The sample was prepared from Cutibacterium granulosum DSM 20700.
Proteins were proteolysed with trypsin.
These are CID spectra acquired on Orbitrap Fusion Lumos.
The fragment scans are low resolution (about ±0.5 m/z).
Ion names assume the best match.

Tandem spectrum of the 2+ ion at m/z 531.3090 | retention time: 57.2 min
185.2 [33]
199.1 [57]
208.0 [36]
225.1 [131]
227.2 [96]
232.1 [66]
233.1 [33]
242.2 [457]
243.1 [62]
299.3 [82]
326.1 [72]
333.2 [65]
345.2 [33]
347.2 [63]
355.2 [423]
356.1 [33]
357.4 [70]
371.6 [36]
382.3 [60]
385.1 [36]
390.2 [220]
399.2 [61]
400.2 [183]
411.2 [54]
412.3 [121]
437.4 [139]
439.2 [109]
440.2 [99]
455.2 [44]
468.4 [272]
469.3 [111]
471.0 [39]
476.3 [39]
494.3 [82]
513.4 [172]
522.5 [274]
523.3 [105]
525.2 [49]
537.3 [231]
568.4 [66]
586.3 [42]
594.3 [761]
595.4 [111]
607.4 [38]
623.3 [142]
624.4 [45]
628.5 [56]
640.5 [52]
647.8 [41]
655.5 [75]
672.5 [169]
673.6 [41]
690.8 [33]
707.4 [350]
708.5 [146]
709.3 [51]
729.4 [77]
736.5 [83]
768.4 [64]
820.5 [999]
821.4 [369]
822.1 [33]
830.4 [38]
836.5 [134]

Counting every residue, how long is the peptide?
The peptide has 10 residues.

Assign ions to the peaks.
232.1 [y2 +GR] | 333.2 [y3 +T] | 390.2 [y4 +G] | 537.3 [y5 +F] | 594.3 [y6 +G] | 707.4 [y7 +L] | 820.5 [y8 +L] | 242.2 [b2 +LQ] | 355.2 [b3 +L] | 468.4 [b4 +L] | 672.5 [b6 +GF] | 729.4 [b7 +G] | 830.4 [b8 +T] | 225.1 [b2-NH3] | 655.5 [b6-NH3] | 522.5 [p-H2O++] | 356.1 [b3 iso1] | 469.3 [b4 iso1] | 595.4 [y6 iso1] | 673.6 [b6 iso1] | 708.5 [y7 iso1] | 821.4 [y8 iso1]

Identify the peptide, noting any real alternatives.
LQLLGFGTGR
Probability: 0.99
Alternatives: none

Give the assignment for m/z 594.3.
m/z 594.3 is assigned as y6, that is, the last 6 residues (GFGTGR), charge 1+.

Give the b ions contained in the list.
b2, b3, b4, b6, b7 and b8.